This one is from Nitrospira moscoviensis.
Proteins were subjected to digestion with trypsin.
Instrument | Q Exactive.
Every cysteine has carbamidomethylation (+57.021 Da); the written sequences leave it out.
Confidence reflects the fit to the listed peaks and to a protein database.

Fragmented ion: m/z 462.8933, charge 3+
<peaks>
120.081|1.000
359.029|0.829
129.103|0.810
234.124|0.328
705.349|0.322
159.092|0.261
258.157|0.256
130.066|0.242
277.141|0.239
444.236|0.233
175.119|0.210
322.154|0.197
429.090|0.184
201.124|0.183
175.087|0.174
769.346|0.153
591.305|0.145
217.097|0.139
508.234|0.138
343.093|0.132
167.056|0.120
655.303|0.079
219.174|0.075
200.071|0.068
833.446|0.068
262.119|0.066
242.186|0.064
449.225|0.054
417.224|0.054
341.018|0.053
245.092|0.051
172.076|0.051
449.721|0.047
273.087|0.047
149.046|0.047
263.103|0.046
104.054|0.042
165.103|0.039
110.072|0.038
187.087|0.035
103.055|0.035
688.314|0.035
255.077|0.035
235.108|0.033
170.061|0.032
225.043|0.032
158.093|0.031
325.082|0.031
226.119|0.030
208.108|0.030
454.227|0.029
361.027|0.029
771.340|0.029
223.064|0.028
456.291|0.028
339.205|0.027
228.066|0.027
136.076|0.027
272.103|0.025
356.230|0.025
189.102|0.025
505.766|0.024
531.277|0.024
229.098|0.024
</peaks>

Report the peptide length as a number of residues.
10 amino acid residues.

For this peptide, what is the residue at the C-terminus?
Arginine, R.

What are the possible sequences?
1. NFDLKNFWM(ox)R (99%)

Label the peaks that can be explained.
104.05 is imm M, 120.08 is imm F, 158.09 is y1-NH3, 159.09 is imm W, 175.12 is y1, 234.12 is a2, 245.09 is b2-NH3, 258.16 is y2-CH4SO, 262.12 is b2, 322.15 is y2, 356.23 is int. LKN, 417.22 is y6-CH4SO++, 444.24 is y3-CH4SO, 449.23 is y6++, 505.77 is y7++, 508.23 is y3, 591.31 is y4-CH4SO, 655.30 is y4, 705.35 is y5-CH4SO, 769.35 is y5, 833.45 is y6-CH4SO

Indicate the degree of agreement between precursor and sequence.
The mass error is +2.2 ppm, as the calculated m/z is 462.8923.

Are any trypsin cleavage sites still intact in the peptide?
1 left uncut: after K5.

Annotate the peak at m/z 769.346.
At m/z 769.346 the ion is y5, which denotes the last 5 residues (NFWMR), charge 1+.